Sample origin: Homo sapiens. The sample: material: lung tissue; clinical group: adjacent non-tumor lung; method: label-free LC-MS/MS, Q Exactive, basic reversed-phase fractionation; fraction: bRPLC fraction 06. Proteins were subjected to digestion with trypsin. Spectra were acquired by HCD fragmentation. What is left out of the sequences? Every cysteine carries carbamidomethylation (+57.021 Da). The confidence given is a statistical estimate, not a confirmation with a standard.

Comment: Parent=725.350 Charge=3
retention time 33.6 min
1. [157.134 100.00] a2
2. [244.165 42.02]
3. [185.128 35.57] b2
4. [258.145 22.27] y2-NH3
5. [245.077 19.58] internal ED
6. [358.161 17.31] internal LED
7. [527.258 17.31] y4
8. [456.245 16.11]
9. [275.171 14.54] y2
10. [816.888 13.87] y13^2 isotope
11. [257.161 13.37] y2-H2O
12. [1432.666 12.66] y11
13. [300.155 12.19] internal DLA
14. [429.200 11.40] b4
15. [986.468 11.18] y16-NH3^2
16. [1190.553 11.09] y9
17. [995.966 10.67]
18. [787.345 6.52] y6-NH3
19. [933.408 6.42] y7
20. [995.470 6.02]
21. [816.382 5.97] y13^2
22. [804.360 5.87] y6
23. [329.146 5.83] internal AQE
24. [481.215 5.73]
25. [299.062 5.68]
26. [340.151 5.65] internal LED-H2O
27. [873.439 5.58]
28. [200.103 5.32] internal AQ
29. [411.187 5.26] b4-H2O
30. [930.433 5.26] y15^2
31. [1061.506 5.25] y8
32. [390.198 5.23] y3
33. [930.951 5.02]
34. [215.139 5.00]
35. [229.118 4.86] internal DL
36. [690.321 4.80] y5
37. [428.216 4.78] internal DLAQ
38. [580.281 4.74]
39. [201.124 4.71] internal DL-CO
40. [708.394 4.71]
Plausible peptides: {"ALEDLAQELEKENYHDQK as its M+1 isotope": "75%", "ALEDLAQ[+0.9840]ELEKENYHDQK": "15%"}
From protein: Spectrin beta chain, erythrocytic (SPTB, P11277) | Species: Homo sapiens